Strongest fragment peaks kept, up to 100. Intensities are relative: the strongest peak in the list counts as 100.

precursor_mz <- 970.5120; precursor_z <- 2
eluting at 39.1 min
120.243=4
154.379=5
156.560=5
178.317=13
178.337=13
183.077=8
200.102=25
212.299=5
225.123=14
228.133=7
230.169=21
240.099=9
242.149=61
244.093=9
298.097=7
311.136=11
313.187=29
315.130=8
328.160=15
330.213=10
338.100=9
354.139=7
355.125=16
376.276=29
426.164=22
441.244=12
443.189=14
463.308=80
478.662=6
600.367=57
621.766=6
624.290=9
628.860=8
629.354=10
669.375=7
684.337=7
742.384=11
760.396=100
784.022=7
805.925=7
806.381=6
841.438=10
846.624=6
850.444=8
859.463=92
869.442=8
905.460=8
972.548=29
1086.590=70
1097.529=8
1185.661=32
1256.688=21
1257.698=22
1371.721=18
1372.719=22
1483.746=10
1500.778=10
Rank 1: LQAQQDAVNIVC[Carbamidomethyl]HSK[TMT6plex] (secure, 99%)
Modified residues: carbamidomethylation on C12 and a TMT 6/10/11-plex tag on K15 | Molecular formula: C79[13C]4H139N24[15N]O26S | Backbone bonds with an ion: 13 of 14 | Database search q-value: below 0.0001 | Measured neutral mass: 1939.009 Da
Matched peaks: int. QA = 200.10, b2-NH3+ = 225.12, int. NI = 228.13, intact tag = 230.17, b2+ = 242.15, int. QD = 244.09, int. C[Carbamidomethyl]H = 298.10, b3+ = 313.19, int. QDA = 315.13, int. QAQ = 328.16, y1+ = 376.28, b4+ = 441.24, int. AQQD = 443.19, y2+ = 463.31, y3+ = 600.37, y9++ = 628.86, b6+ = 684.34, y4-H2O+ = 742.38, y4+ = 760.40, y13-NH3++ = 841.44, y5+ = 859.46, y14-NH3++ = 905.46, y6+ = 972.55, y7+ = 1086.59, y8+ = 1185.66, y9+ = 1256.69, y9+ isotope = 1257.70, y10+ = 1371.72, y10+ isotope = 1372.72

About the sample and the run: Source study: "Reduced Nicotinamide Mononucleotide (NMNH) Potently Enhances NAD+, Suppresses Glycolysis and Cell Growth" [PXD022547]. Species sampled: Homo sapiens. Protein digestion was performed with trypsin. Instrument: Orbitrap Fusion Lumos; fragmentation: HCD.